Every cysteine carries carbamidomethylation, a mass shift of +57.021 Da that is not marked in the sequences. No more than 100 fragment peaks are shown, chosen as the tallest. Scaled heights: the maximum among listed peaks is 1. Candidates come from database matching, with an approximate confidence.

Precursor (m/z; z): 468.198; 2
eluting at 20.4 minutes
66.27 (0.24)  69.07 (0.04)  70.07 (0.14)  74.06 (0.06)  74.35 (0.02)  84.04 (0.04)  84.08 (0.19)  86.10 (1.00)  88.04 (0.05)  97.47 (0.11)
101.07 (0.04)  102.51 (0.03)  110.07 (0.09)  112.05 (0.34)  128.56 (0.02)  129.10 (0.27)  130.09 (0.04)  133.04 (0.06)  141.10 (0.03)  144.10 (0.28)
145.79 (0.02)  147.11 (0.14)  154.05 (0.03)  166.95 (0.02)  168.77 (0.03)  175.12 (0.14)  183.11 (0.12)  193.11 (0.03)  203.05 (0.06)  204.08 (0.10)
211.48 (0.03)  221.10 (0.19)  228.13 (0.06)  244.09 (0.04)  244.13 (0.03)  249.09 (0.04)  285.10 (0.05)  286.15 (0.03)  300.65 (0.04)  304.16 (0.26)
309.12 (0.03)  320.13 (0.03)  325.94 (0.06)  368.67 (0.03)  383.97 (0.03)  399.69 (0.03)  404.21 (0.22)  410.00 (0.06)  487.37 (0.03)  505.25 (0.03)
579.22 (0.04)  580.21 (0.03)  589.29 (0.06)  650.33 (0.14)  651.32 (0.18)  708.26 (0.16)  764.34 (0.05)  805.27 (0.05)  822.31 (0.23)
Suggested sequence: INECDER 98%
Modified residues: only the fixed ones | Calculated mass: 934.3814 Da | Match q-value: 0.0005 | Observed mass: 934.381 Da
Ions assigned: imm. E-H2O = 84.04, imm. L/I = 86.10, imm. D = 88.04, imm. C(cam) = 133.04, y(1) = 175.12, b(2) = 228.13, y(2)-H2O = 286.15, y(2) = 304.16, y(4) = 579.22, y(5) = 708.26, y(6)-NH3 = 805.27, y(6) = 822.31

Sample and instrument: The sample was obtained from Mus musculus. Digestion enzyme: trypsin. Instrument and fragmentation method: Q Exactive Plus, HCD.